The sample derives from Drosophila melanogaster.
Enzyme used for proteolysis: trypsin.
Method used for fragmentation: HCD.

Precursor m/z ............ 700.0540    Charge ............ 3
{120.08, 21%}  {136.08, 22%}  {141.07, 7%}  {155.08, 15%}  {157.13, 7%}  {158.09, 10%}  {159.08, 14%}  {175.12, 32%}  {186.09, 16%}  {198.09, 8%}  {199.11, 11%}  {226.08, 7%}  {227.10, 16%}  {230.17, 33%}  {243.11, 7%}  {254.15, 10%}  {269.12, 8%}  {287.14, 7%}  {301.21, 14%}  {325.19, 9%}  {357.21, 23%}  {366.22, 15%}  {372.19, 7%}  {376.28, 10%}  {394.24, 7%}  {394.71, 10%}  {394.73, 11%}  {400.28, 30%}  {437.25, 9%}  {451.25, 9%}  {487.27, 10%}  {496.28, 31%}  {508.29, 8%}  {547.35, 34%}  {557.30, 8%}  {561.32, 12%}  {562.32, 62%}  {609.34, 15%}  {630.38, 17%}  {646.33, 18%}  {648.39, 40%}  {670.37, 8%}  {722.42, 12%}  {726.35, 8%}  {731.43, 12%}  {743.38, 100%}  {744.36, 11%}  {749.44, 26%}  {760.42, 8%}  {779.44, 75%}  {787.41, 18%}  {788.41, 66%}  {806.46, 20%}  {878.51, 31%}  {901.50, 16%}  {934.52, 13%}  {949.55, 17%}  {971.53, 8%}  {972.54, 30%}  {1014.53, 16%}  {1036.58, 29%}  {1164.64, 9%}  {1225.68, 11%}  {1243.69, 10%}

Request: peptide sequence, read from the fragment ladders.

Neutral mass 2097.140 Da (precursor m/z 700.0540, 3+).

y series read C-terminus first; origin at water plus a proton (19.018):
y1 175.12: +156.10 = R
y3 437.25: +262.13 = a gap that may be V + Y (this step gives no order)
y4 508.29: +71.04 = A
y5 609.34: +101.05 = T
y6 722.42: +113.08 = L/I
y7 779.44: +57.02 = G
y8 878.51: +99.07 = V
y9 949.55: +71.04 = A
y10 1036.58: +87.03 = S
y(n) 1164.64: +128.06 = a gap that may be Q, or A + G (this step gives no order)
How far from the last y ion to MH+? 933.51 = a gap (residues unknown)

The b-ion series, read from the N-terminus, with a start of 1.007 (one proton):
b1 301.21: +300.20 = A with the terminal +229.16
b2 400.28: +99.07 = V
b3 547.35: +147.07 = F
b4 648.39: +101.04 = T
b5 749.44: +101.05 = T
b6 806.46: +57.02 = G
b7 934.52: +128.06 = Q

These singly charged ions give only part of the sequence: (tmt)-AVFTTGQ[128.06]SAVGLTA[262.13]R. Read L as L or I.

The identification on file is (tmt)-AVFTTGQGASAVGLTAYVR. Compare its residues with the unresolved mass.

128.06 Da is GA, whose residues add up to 128.059.
262.13 Da is YV, whose residues add up to 262.132.
Its calculated mass is 2097.142 Da, and the precursor gives 2097.140.

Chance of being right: 0.99
What each peak is:
120.08: immonium F
136.08: immonium Y
141.07: internal TG-H2O
158.09: y1-NH3
159.08: internal TG
175.12: y1
186.09: internal GQ
230.17: tag ion
243.11: internal GQG
269.12: internal TGQ-H2O
287.14: internal TGQ
301.21: b1
400.28: b2
437.25: y3
508.29: y4
547.35: b3
609.34: y5
630.38: b4-H2O
648.39: b4
722.42: y6
731.43: b5-H2O
749.44: b5
779.44: y7
806.46: b6
878.51: y8
934.52: b7
949.55: y9
1036.58: y10
1164.64: y12